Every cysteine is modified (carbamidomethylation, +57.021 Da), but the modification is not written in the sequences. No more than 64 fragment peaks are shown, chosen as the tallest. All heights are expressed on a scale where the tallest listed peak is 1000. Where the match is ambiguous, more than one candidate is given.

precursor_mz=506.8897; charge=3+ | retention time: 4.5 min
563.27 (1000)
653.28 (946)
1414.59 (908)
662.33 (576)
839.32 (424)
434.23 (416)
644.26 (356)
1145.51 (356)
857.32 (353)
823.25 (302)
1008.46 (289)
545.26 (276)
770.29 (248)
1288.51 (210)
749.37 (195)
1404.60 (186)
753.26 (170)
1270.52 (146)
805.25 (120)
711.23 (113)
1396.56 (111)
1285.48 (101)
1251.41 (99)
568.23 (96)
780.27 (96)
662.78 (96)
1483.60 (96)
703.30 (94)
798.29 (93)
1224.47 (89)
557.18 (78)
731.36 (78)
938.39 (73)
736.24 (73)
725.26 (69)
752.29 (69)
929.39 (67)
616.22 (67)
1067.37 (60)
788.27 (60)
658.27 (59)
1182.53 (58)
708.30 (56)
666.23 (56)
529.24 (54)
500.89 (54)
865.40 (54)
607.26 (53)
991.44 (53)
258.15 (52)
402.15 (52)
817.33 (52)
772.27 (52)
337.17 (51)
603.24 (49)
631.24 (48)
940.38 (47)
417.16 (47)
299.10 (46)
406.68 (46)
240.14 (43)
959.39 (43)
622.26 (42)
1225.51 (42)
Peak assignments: y5 (563.27) | y12(2+) (653.28) | y6 (662.33) | b8-H2O (839.32) | y4 (434.23) | y12-H2O(2+) (644.26) | y11 (1145.51) | b8 (857.32) | y10 (1008.46) | y5-H2O (545.26) | b7 (770.29) | y12-NH3 (1288.51) | y7 (749.37) | y13 (1404.60) | b7-NH3 (753.26) | b5 (568.23) | y7-H2O (731.36) | b9-H2O (938.39) | b7-H2O (752.29) | precursor-H2O(3+) (500.89) | internal-ESAE (417.16) | b12(2+) (622.26) | b12-H2O (1225.51)
Leading candidate: NVCHGSDSVESAEK
Est. probability: 99%
Elemental formula: C59H95N19O26S | Precursor mass error: +3.7 ppm | Matched intensity: 62% | Backbone bonds with an ion: 10 of 13 | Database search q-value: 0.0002 | Observed mass: 1517.647 Da | Residues the ladder does not order: S6-D7, S11-A12, E13-K14

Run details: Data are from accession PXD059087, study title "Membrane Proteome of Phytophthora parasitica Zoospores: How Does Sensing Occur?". The sample was sourced from Phytophthora nicotianae. Sample conditions: material: zoospore flagella membrane fraction; time: zoospore stage; medium: V8 liquid medium, then 2% water agar for 7 days, zoospores released in water; extract: membrane-enriched (Mem-PER), SDS-PAGE gel band in-gel tryptic digest. Protease: trypsin. Spectra were acquired on timsTOF Pro.